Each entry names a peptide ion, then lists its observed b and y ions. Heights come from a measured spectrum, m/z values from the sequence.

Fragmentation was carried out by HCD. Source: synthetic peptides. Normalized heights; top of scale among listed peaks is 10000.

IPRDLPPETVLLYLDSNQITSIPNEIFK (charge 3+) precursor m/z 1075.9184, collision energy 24
<pre>
147.113: 804 [y1]
294.181: 896 [y2]
407.265: 605 [y3]
559.814: 555 [b10^2]
616.356: 1243 [b11^2]
672.898: 1241 [b12^2]
747.404: 10000 [y6]
754.430: 851 [b13^2]
810.972: 434 [b14^2]
860.488: 801 [y7]
941.483: 331 [y16^2]
947.520: 1437 [y8]
969.023: 860 [b17^2]
1033.052: 1191 [b18^2]
1048.567: 3489 [y9]
1054.567: 1174 [y18^2]
1089.594: 914 [b19^2]
1118.620: 645 [b10]
1140.118: 645 [b20^2]
1161.651: 782 [y10]
1289.710: 533 [y11]
1344.789: 815 [b12]
</pre>

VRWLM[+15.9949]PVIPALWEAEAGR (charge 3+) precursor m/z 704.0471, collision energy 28
<pre>
175.119: 191 [y1]
232.140: 378 [y2]
256.177: 47 [b2]
303.178: 782 [y3]
351.691: 1547 [b5^2]
400.218: 972 [b6^2]
409.693: 593 [y7^2]
432.220: 928 [y4]
442.256: 41 [b3]
449.752: 3145 [b7^2]
466.235: 284 [y8^2]
503.257: 2988 [y5]
506.294: 2854 [b8^2]
550.280: 6621 [y10^2]
554.820: 471 [b9^2]
555.340: 934 [b4]
590.339: 648 [b10^2]
606.822: 502 [y11^2]
632.300: 3589 [y6]
646.881: 370 [b11^2]
702.376: 5425 [b5]
704.883: 1553 [y13^2]
739.921: 305 [b12^2]
799.428: 81 [b6]
804.442: 208 [b13^2]
818.379: 5269 [y7]
839.961: 165 [b14^2]
898.497: 2869 [b7]
931.463: 1606 [y8]
1002.500: 823 [y9]
1011.581: 5444 [b8]
1099.553: 10000 [y10]
1179.671: 903 [b10]
1212.637: 1121 [y11]
1292.755: 1021 [b11]
1408.758: 63 [y13]
</pre>

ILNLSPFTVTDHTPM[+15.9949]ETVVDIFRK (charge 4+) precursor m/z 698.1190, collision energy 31
<pre>
147.113: 398 [y1]
227.175: 8291 [b2]
282.187: 337 [y4^2]
303.214: 297 [y2]
341.218: 7441 [b3]
389.235: 886 [y6^2]
438.769: 166 [y7^2]
450.282: 956 [y3]
454.302: 934 [b4]
489.293: 351 [y8^2]
541.334: 703 [b5]
553.814: 223 [y9^2]
563.366: 1691 [y4]
602.301: 255 [y15^3]
669.007: 282 [y17^3]
675.858: 2700 [y11^2]
678.393: 2578 [y5]
718.030: 413 [y18^3]
726.382: 873 [y12^2]
750.381: 10000 [y19^3]
777.462: 3706 [y6]
779.391: 6055 [y20^3]
794.911: 1057 [y13^2]
817.086: 728 [y21^3]
852.425: 583 [y14^2]
855.100: 806 [y22^3]
876.530: 1254 [y7]
902.949: 1804 [y15^2]
952.483: 1312 [y16^2]
977.578: 604 [y8]
1003.007: 2124 [y17^2]
1076.541: 1240 [y18^2]
1106.620: 410 [y9]
1125.067: 6934 [y19^2]
1168.583: 2778 [y20^2]
1350.709: 862 [y11]
1451.756: 271 [y12]
</pre>

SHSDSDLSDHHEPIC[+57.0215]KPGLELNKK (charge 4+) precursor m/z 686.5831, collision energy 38
<pre>
147.113: 1733 [y1]
225.098: 10000 [b2]
275.208: 775 [y2]
312.130: 1215 [b3]
389.251: 820 [y3]
427.157: 591 [b4]
449.771: 1316 [y8^2]
482.196: 452 [b13^3]
502.335: 751 [y4]
513.819: 227 [y9^2]
514.189: 143 [b5]
541.213: 191 [b10^2]
593.834: 133 [y10^2]
609.742: 360 [b11^2]
629.216: 933 [b6]
631.377: 596 [y5]
667.290: 196 [b18^3]
674.263: 1016 [b12^2]
698.903: 454 [y12^2]
722.790: 414 [b13^2]
742.300: 522 [b7]
744.461: 270 [y6]
779.332: 224 [b14^2]
801.483: 1256 [y7]
829.332: 415 [b8]
898.536: 4163 [y8]
944.359: 728 [b9]
1026.631: 333 [y9]
1081.418: 487 [b10]
1186.661: 350 [y10]
1347.520: 319 [b12]
1396.798: 352 [y12]
</pre>

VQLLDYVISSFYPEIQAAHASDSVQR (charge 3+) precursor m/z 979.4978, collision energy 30
<pre>
175.119: 541 [y1]
228.134: 9028 [b2]
303.178: 460 [y2]
341.218: 5649 [b3]
450.220: 100 [y8^2]
454.302: 754 [b4]
489.278: 2607 [y4]
521.257: 90 [y10^2]
569.329: 1255 [b5]
585.286: 388 [y11^2]
641.829: 695 [y12^2]
691.337: 1530 [y6]
732.393: 1632 [b6]
754.876: 10000 [y14^2]
762.374: 2277 [y7]
831.461: 1809 [b7]
836.408: 4351 [y15^2]
899.433: 2830 [y8]
909.942: 2123 [y16^2]
944.545: 367 [b8]
953.458: 3125 [y17^2]
970.470: 2045 [y9]
996.974: 6797 [y18^2]
1041.507: 2428 [y10]
1053.516: 6016 [y19^2]
1103.050: 2590 [y20^2]
1169.566: 2400 [y11]
1184.582: 1329 [y21^2]
1242.095: 1517 [y22^2]
1282.650: 856 [y12]
1298.638: 1041 [y23^2]
1355.180: 682 [y24^2]
1411.692: 528 [y13]
1508.745: 5205 [y14]
1671.808: 786 [y15]
1818.877: 101 [y16]
</pre>